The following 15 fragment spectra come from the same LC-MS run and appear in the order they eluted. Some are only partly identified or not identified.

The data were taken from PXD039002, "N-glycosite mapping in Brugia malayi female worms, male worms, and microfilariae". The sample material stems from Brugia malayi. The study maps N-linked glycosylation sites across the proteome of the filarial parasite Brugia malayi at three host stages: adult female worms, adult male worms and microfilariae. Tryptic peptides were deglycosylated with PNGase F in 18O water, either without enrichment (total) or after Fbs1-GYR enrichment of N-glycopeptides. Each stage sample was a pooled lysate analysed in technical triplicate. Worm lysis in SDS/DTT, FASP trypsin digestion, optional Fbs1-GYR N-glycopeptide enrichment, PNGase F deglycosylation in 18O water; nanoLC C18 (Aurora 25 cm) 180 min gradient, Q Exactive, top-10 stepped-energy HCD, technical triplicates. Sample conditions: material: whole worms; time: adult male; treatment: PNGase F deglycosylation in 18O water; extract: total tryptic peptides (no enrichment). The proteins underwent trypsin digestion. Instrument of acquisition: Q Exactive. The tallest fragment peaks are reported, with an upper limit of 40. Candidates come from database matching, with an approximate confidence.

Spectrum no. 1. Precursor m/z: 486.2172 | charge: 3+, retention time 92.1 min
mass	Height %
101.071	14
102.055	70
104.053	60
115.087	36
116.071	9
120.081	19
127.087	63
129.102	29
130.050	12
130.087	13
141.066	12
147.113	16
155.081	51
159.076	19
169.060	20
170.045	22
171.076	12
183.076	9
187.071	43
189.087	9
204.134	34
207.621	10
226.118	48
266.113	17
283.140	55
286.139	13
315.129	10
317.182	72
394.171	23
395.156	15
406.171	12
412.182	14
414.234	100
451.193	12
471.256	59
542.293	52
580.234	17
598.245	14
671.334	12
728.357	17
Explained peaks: imm Q 101.071; a1 102.055; imm M 104.053; int(GP-CO) 127.087; y1-H2O 129.102; y1-NH3 130.087; y1 147.113; int(GP) 155.081; a2 159.076; b2-H2O 169.060; int(P(+15.99)G) 171.076; b2 187.071; y2 204.134; y4^2 207.621; int(PQ) 226.118; b3-H2O 266.113; int(GPQ) 283.140; int(QGE) 315.129; y3 317.182; b4-H2O 394.171; b4-NH3 395.156; b4 412.182; y4 414.234; b5-H2O 451.193; y5 471.256; y6 542.293; b6-H2O 580.234; b6 598.245; y7 671.334; y8 728.357
Peptide candidates:
1. EGPQGEMGEAGPP(+15.99)GK (75%)

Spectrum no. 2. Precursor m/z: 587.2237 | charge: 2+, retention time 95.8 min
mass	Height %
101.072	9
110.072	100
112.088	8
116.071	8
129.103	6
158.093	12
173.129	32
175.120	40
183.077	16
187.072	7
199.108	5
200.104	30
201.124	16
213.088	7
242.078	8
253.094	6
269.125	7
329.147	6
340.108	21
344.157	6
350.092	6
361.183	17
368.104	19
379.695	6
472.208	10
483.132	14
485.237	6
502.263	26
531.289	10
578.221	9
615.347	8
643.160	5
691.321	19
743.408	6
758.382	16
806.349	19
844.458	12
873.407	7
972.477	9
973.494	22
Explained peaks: imm H 110.072; imm R-NH3 112.088; y1-NH3 158.093; y1 175.120; int(GE) 187.072; int(HD) 253.094; a3 340.108; y3-NH3 344.157; b3-H2O 350.092; y3 361.183; b3 368.104; y8^2 472.208; b4 483.132; y5 531.289; parent-H2O^2 578.221; b5 643.160; y6 691.321; y7 806.349
Peptide candidates:
1. C(+39.99)SHDC(+57.02)GIGER (75%)

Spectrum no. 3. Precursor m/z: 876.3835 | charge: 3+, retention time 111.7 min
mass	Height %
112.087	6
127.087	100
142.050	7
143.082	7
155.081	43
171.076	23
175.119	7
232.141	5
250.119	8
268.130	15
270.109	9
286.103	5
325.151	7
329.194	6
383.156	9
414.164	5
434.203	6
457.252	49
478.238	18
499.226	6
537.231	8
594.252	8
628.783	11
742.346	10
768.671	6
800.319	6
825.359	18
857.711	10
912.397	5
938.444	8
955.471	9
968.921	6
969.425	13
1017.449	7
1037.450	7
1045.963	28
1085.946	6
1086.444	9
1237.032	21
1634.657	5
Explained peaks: imm R-NH3 112.087; a2 127.087; int(P(+15.99)G-CO) 143.082; b2 155.081; int(P(+15.99)G) 171.076; y1 175.119; b3-H2O 250.119; b3 268.130; int(GPD) 270.109; int(P(+15.99)GD) 286.103; b4 325.151; y3 329.194; int(P(+15.99)GPD) 383.156; int(P(+15.99)GQD) 414.164; y4 457.252; y9^2 478.238; b6 537.231; b7 594.252; y12^2 628.783; y7 742.346; y18^2 912.397; y9-NH3 938.444; y9 955.471; y19^2 968.921; y19^2+i 969.425; y20^2 1017.449; y21-NH3^2 1037.450; y21^2 1045.963; b23^2 1085.946; b23^2+i 1086.444; y25^2 1237.032
Peptide candidates:
1. GPP(+15.99)GPDGPP(+15.99)GPP(+15.99)GQDGEDGRP(+15.99)GDQGPR (70%)

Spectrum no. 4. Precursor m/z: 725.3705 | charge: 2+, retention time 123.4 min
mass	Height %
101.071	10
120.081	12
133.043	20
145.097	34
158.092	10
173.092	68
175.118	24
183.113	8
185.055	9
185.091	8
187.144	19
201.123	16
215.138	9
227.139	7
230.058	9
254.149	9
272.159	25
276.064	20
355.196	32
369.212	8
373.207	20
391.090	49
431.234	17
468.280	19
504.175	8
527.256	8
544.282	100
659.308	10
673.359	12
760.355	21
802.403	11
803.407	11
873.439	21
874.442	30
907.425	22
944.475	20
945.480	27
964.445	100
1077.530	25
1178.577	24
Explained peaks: imm F 120.081; a2 145.097; y1-NH3 158.092; b2 173.092; y1 175.118; int(VT-H2O) 183.113; int(PS) 185.091; int(TI-CO) 187.144; int(VT) 201.123; int(TI) 215.138; b3-H2O 254.149; b3 272.159; b4-H2O 355.196; b4 373.207; b5-H2O 468.280; y5-NH3 527.256; y5 544.282; y6 659.308; y7 760.355; y8 907.425; y9 964.445; y10 1077.530; y11 1178.577
Peptide candidates:
1. TAVTIGFTDPSNAR (99%)
Intensity explained: 68%
From protein: UNC-52/Perlecan, putative (Bm8494, A0A4E9FES7)

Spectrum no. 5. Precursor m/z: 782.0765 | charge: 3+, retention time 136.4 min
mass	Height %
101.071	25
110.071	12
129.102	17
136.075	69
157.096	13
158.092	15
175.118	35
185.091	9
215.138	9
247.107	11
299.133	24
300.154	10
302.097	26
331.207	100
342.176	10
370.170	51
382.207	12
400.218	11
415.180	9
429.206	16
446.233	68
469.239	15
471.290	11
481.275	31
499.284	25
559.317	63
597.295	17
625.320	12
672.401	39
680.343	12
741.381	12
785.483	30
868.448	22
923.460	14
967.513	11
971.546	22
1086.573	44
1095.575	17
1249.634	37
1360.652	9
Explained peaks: imm Q 101.071; a2 129.102; imm Y 136.075; b2 157.096; y1-NH3 158.092; y1 175.118; int(PS) 185.091; int(PSN) 299.133; int(GEL) 300.154; int(DGE) 302.097; y3 331.207; int(PSNA) 370.170; int(DGEL) 415.180; y4-NH3 429.206; y4 446.233; int(PSNAV) 469.239; a6 471.290; b6-H2O 481.275; b6 499.284; y5 559.317; int(PSNAVQ) 597.295; y11^2 625.320; y6 672.401; y12-H2O^2 680.343; y7 785.483; b10 868.448; y17^2 923.460; b11 967.513; y9 971.546; y10 1086.573; b12 1095.575; y11 1249.634
Peptide candidates:
1. VGTAGLPSNAVQYDGELIIN(+0.98)GVR (99%)
Intensity explained: 91%

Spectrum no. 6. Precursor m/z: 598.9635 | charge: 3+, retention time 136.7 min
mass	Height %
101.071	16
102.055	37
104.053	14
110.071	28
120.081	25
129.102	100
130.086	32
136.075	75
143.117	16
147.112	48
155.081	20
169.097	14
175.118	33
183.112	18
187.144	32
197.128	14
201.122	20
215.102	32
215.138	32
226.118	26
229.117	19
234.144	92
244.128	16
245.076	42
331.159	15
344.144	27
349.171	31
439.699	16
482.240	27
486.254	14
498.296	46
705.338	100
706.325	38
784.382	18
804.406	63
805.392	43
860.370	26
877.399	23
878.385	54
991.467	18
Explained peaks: imm E 102.055; y1-H2O 129.102; y1-NH3 130.086; imm Y 136.075; y1 147.112; a2 201.122; int(VD) 215.102; b2 229.117; y2 234.144; int(DK) 244.128; int(DE) 245.076; y3-NH3 331.159; int(VDE) 344.144; b7^2 439.699; b4 486.254; y6 705.338; y7 804.406; b7-H2O 860.370; b7 878.385; b8 991.467
Peptide candidates:
1. IDKEYNN(+0.98)IVDELNSK (50%)
2. IDKEYN(+0.98)NIVDELNSK (35%)
3. IDKEYNNIVDELN(+0.98)SK (10%)
These differ only in where the modification sits.

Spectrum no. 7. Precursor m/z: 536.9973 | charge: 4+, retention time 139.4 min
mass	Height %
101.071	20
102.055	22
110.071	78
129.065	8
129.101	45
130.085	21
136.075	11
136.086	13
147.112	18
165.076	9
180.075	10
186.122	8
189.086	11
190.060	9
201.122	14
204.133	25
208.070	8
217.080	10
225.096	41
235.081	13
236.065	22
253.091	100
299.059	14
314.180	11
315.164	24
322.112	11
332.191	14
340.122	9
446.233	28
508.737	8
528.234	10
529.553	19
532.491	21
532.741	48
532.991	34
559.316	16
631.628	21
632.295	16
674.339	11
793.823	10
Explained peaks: imm Q 101.071; imm E 102.055; imm H 110.071; y1-H2O 129.101; y1-NH3 130.085; y1 147.112; y2-H2O 186.122; int(SE-CO) 189.086; y2 204.133; int(SE) 217.080; a2 225.096; b2-H2O 235.081; b2 253.091; y3-H2O 314.180; y3-NH3 315.164; b3-H2O 322.112; y3 332.191; b3 340.122; y4 446.233; y5 559.316; y6 674.339
Peptide candidates:
1. DHSEQENRKN(+0.98)ETDINQGK as its M+2 isotope (45%)
2. DHSEQEN(+0.98)RKNETDINQGK as its M+2 isotope (35%)
3. DHSEQ(+0.98)ENRKNETDINQGK as its M+2 isotope (10%)
From protein: BMA-NLP-16, isoform c (Bma-nlp-16, A0A1I9G1J4)

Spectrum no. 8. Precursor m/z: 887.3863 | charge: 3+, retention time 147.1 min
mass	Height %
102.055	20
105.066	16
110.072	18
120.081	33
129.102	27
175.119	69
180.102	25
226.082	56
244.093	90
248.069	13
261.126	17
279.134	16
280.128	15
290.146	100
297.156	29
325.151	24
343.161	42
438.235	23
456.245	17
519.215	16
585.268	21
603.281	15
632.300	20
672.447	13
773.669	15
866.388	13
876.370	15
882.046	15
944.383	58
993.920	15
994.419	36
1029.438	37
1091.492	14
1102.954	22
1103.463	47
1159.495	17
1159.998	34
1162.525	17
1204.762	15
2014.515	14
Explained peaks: a1 102.055; imm F 120.081; y1 175.119; b2-H2O 226.082; b2 244.093; int(SC(+57.02)) 248.069; int(LM(+15.99)) 261.126; y2 290.146; b3-H2O 325.151; b3 343.161; b4-H2O 438.235; b4 456.245; y4 519.215; b5-H2O 585.268; b5 603.281; y5 632.300; y7 876.370; y16^2 944.383; y17^2 993.920; y18^2 1029.438; y9 1091.492; y19^2 1102.954; y19^2+i 1103.463; y20^2 1159.495; y20^2+i 1159.998; y10 1162.525
Peptide candidates:
1. ENVLM(+15.99)AVSC(+57.02)DTFDASKEDINN(+0.98)DR (95%)
Intensity explained: 76%

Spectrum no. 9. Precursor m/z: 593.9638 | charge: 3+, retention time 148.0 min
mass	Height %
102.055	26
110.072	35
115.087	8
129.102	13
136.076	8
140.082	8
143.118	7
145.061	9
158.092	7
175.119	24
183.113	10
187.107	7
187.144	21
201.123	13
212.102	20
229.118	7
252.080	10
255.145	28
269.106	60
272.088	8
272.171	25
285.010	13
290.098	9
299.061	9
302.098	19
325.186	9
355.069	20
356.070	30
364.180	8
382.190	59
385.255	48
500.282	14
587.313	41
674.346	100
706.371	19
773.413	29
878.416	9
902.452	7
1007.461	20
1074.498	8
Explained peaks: imm E 102.055; imm H 110.072; y1-NH3 158.092; y1 175.119; int(VS) 187.107; int(LN(+0.98)-CO) 201.123; int(PN) 212.102; int(LN(+0.98)) 229.118; y2-NH3 255.145; b2 269.106; int(SSD-H2O) 272.088; y2 272.171; int(SSD) 290.098; int(N(+0.98)GE) 302.098; int(LPN) 325.186; b3-H2O 364.180; b3 382.190; y3 385.255; y4 500.282; y5 587.313; y6 674.346; b6 706.371; y7 773.413; b8 878.416; y8 902.452; b9 1007.461; y10 1074.498
Peptide candidates:
1. MHLPNLN(+0.98)GEVSSDLPR (95%)
Intensity explained: 80%
From protein: Thrombospondin type 1 domain containing protein (Bm7870, A0A4E9EZP8)

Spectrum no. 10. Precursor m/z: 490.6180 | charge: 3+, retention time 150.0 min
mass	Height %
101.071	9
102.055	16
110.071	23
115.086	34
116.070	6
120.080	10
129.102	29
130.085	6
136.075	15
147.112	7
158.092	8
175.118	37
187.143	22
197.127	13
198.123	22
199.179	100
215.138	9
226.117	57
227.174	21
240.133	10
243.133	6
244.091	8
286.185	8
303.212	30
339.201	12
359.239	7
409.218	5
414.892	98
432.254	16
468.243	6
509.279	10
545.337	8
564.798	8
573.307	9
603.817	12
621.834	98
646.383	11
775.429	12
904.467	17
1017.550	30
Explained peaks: imm Q 101.071; imm E 102.055; y1-NH3 158.092; y1 175.118; int(TI-CO) 187.143; int(TI-H2O) 197.127; int(PQ-CO) 198.123; a2 199.179; int(TI) 215.138; int(PQ) 226.117; b2 227.174; int(LE) 243.133; y2-NH3 286.185; y2 303.212; int(IPQ) 339.201; y10^3 414.892; y3 432.254; int(PQLE) 468.243; y8^2 509.279; y4 545.337; y9-NH3^2 564.798; y9^2 573.307; y10^2 621.834; y5 646.383; y6 775.429; y7 904.467; y8 1017.550
Peptide candidates:
1. LIPQLEETIEKR as its M+1 isotope (99%)
Intensity explained: 80%

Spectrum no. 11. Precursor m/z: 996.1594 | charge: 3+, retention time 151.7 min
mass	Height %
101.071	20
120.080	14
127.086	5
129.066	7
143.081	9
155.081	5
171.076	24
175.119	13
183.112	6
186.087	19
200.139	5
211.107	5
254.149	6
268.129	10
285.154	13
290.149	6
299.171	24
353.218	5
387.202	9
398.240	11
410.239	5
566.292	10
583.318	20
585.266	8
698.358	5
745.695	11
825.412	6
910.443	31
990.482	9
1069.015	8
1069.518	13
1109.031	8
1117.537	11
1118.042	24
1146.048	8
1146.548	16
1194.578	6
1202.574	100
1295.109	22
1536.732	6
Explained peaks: imm Q 101.071; imm F 120.080; int(GP-CO) 127.086; int(P(+15.99)G-CO) 143.081; int(GP) 155.081; int(P(+15.99)G) 171.076; y1 175.119; int(PP(+15.99)-CO) 183.112; int(GQ) 186.087; int(PP(+15.99)) 211.107; int(P(+15.99)GP) 268.129; int(GQV) 285.154; b3 299.171; b4 398.240; b6-NH3 566.292; b6 583.318; int(P(+15.99)GPP(+15.99)GF) 585.266; y6 698.358; y15^2 825.412; y17^2 910.443; parent-NH3^3 990.482; y20^2 1069.015; y20^2+i 1069.518; y21-NH3^2 1109.031; y21^2 1117.537; y21^2+i 1118.042; y22^2 1146.048; y22^2+i 1146.548; y23^2 1202.574; y25^2 1295.109
Peptide candidates:
1. IGQVGQP(+15.99)GPP(+15.99)GFP(+15.99)GPP(+15.99)GSWAPSRGFTFAR (35%)

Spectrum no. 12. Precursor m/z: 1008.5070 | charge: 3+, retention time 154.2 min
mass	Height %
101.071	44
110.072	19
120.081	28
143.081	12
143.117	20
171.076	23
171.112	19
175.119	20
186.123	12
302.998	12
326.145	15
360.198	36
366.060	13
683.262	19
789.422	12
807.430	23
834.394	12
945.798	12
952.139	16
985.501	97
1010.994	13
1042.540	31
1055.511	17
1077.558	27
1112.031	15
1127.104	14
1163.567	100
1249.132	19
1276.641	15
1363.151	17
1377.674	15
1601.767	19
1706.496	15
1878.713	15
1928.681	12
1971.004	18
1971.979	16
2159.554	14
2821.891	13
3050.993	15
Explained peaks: imm Q 101.071; imm H 110.072; a2 143.117; b2 171.112; y1 175.119; int(SHT) 326.145; y4 360.198; y19^2 985.501; y21^2 1077.558; y22^2 1127.104; y11 1163.567; y12 1276.641; y26^2 1363.151; y13 1377.674; y15 1601.767
Peptide candidates:
1. VAQNDENVAIPASLSHTLPLVYSEN(+0.98)GAGR (90%)
Intensity explained: 54%

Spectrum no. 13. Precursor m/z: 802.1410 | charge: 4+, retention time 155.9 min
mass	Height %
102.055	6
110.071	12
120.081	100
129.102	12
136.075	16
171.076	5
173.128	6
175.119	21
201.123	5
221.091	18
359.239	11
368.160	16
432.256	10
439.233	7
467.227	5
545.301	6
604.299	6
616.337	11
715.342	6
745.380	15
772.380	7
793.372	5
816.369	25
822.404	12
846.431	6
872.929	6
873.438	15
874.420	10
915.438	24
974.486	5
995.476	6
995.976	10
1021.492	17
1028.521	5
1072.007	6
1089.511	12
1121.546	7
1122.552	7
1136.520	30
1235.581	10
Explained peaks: imm E 102.055; imm H 110.071; imm F 120.081; int(LS-CO) 173.128; y1 175.119; int(LS) 201.123; y4 432.256; y6 604.299; y13^2 715.342; b8 816.369; y15^2 822.404; y8 846.431; y16^2 872.929; y16^2+i 873.438; b9 915.438; y9 974.486; b10 1028.521; y10 1121.546; y10+i 1122.552
Peptide candidates:
1. KASDDIGEVLSTN(+0.98)QTTLNGHFQIEGDTVGR as its M+2 isotope (60%)
2. KASDDIGEVLSTNQ(+0.98)TTLNGHFQIEGDTVGR as its M+2 isotope (20%)
3. KASDDIGEVLSTNQTTLN(+0.98)GHFQIEGDTVGR as its M+2 isotope (10%)
From protein: BMA-TTR-48 (bma-ttr-47, A0A0H5SPU8)

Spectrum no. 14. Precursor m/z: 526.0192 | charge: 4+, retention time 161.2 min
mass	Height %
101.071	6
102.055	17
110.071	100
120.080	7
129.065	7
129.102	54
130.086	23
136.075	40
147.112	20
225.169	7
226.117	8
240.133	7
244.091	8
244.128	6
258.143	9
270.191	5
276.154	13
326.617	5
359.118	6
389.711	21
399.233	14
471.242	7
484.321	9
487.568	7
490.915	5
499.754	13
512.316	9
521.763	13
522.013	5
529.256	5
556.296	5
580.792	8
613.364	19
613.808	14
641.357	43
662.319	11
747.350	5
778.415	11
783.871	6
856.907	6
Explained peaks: imm Q 101.071; imm E 102.055; imm H 110.071; y1-H2O 129.102; y1-NH3 130.086; imm Y 136.075; y1 147.112; int(N(+0.98)Q) 244.091; int(DK) 244.128; y2-H2O 258.143; b2 270.191; y2 276.154; int(DN(+0.98)Q) 359.118; b6^2 389.711; b3 399.233; b7^2 471.242; a4 484.321; y12^3 487.568; b8^2 499.754; b4 512.316; parent-NH3^4 521.763; parent-NH3^4+i 522.013; b9^2 556.296; y10^2 580.792; a5 613.364; b10^2 613.808; b5 641.357; y11^2 662.319; y6 747.350; b6 778.415; b13-H2O^2 783.871; b14^2 856.907
Peptide candidates:
1. RLELEHYGLDKDN(+0.98)QIEK (85%)
2. RLELEHYGLDKDNQ(+0.98)IEK (10%)
These differ only in where the modification sits.
Intensity explained: 91%
From protein: Bm8040 (Bm8040, A0A1I9GCF2)

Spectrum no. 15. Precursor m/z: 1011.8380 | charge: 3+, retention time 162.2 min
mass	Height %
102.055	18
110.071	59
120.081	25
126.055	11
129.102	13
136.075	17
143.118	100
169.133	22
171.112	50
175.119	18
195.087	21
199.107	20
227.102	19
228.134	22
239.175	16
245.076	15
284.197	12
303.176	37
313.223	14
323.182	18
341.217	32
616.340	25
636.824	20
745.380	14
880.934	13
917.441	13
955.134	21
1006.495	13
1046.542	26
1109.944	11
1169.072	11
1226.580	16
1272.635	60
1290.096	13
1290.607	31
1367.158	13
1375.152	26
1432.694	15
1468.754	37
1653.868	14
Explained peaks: imm E 102.055; imm H 110.071; a2 143.118; b2 171.112; y1 175.119; int(HG) 195.087; int(PE-CO) 199.107; int(PE) 227.102; int(ED) 245.076; b3 284.197; y2 303.176; a4 313.223; int(HGK) 323.182; b4 341.217; y5 616.340; y11^2 636.824; y6 745.380; b16^2 880.934; y9 1046.542; y11 1272.635; y22^2 1290.096; y22^2+i 1290.607; y24^2 1375.152; y13 1468.754; y15 1653.868
Peptide candidates:
1. GIIGIEDEDNWHGKPVPESTIEAIEQR as its M+1 isotope (90%)
Intensity explained: 75%
From protein: Transketolase (bma-tkt-1, A0A0K0IYT1)